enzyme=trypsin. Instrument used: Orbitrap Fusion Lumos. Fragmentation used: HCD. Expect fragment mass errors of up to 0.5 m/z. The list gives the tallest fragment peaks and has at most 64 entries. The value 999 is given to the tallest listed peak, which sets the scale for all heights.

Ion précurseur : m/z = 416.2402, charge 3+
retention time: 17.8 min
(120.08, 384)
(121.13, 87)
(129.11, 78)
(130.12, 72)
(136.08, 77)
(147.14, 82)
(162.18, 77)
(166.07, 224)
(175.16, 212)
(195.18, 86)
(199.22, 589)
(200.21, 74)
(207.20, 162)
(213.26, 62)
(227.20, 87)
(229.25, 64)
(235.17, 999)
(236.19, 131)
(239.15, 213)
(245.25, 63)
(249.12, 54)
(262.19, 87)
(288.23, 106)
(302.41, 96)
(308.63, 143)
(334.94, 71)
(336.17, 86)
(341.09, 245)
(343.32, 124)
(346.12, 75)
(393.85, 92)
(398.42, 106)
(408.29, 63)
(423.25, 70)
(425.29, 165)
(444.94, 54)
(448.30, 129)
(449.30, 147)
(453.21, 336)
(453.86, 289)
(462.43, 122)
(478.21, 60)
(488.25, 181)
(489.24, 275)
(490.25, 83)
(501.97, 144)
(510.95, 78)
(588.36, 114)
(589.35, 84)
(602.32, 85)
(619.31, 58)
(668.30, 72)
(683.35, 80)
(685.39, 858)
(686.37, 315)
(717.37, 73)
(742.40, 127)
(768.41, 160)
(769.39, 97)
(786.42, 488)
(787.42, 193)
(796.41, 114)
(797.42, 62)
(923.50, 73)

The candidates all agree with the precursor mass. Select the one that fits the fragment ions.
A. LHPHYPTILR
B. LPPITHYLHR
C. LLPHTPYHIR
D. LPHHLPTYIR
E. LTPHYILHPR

C fits best. The matched b and y ions number 4 for A, 5 for B, 13 for C, 4 for D and 3 for E.

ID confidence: 99%
Labelled peaks: 175.16 = y1 | 288.23 = y2 | 425.29 = y3 | 213.26 = y3 2+ | 588.36 = y4 | 685.39 = y5 | 343.32 = y5 2+ | 229.25 = y5 3+ | 786.42 = y6 | 393.85 = y6 2+ | 923.50 = y7 | 462.43 = y7 2+ | 308.63 = y7 3+ | 510.95 = y8 2+ | 341.09 = y8 3+ | 227.20 = b2 | 408.29 = y3-NH3 | 453.21 = y7-H2O 2+ | 501.97 = y8-H2O 2+ | 199.22 = a2 | 136.08 = Imm-Y | 686.37 = y5 13C | 787.42 = y6 13C